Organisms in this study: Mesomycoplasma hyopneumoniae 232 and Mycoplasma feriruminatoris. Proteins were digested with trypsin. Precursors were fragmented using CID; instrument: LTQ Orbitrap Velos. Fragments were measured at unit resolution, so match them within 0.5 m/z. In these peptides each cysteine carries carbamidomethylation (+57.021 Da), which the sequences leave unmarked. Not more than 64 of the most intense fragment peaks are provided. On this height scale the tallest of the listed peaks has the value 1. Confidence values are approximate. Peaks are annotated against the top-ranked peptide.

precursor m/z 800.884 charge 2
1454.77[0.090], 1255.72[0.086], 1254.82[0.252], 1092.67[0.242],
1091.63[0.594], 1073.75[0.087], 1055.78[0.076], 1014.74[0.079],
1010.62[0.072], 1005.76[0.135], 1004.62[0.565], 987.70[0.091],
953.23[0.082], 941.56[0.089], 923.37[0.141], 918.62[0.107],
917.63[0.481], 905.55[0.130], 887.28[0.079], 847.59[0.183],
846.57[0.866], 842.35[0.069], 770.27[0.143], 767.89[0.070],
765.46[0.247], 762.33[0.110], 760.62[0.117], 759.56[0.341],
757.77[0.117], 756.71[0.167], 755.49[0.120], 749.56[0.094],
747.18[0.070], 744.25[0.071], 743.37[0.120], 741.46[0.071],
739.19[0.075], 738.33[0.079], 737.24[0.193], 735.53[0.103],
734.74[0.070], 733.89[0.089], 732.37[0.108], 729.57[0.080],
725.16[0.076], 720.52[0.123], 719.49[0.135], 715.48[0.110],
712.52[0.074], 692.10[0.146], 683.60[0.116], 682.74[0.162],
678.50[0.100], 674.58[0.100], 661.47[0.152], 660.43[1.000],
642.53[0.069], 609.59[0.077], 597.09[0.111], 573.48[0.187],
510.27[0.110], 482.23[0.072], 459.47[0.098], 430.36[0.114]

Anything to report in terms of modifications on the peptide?
No modifications to list.

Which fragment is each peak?
mz,ion
573.48,y5
660.43,y6
759.56,y7
846.57,y8
917.63,y9
1004.62,y10
1091.63,y11
1254.82,y12
692.10,y13^2
735.53,y14^2
510.27,b4
755.49,b7
842.35,b8
941.56,b9
1454.77,b14
642.53,y6-H2O
741.46,y7-H2O
1010.62,b10-H2O
482.23,a4
459.47,y4 or y9^2
661.47,y6+i
760.62,y7+i
847.59,y8+i
918.62,y9+i
1005.76,y10+i
1092.67,y11+i
1255.72,y12+i

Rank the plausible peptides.
MSQYSSASVSNALQK
ID confidence: 0.99

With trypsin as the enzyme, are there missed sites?
None.

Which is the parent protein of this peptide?
DNA topoisomerase 1 (topA, Q601V4, Mesomycoplasma hyopneumoniae), residues 271 to 285.